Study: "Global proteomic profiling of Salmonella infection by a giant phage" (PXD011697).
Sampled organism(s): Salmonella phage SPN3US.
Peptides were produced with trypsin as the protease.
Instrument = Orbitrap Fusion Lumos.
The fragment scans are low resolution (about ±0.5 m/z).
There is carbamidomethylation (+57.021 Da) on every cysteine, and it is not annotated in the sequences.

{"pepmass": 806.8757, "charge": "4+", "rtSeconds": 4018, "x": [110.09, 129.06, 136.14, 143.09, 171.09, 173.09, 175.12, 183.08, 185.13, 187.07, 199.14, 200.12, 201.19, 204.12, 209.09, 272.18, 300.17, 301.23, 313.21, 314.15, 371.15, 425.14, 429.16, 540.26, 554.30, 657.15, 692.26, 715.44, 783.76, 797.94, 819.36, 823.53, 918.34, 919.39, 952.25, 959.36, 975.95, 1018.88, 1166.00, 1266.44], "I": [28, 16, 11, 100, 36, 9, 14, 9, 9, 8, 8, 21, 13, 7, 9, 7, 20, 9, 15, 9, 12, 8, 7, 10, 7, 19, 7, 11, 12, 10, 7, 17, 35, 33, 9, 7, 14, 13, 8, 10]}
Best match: GIEAVTDAHGYQTMLAHYGYKPEMEQER, probable, 90%
Mods: none
Chemical formula: C140H210N38O46S2
Mass error: +1.1 ppm
Matched intensity: 62%
Cleavages seen: 12 of 27
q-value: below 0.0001
Precursor neutral mass: 3223.474 Da
Order taken from the database: G1-I2, V5-A8, G10-L15, G19-K21, P22-E23, M24-E27
Annotation: a2 at 143.09, b2 at 171.09, y7 at 918.34, H immonium at 110.09, b3 at 300.17, y20(3+) at 823.53, y1 at 175.12, y25(3+) at 975.95, y26(3+) at 1018.88, b4 at 371.15, y12(2+) at 783.76, Y immonium at 136.14, y11(2+) at 715.44, y10 at 1266.44, y24(3+) at 952.25, y19(2+) at 1166.00, y5 at 692.26, b6-NH3 at 554.30, y13(2+) at 819.36, a3 at 272.18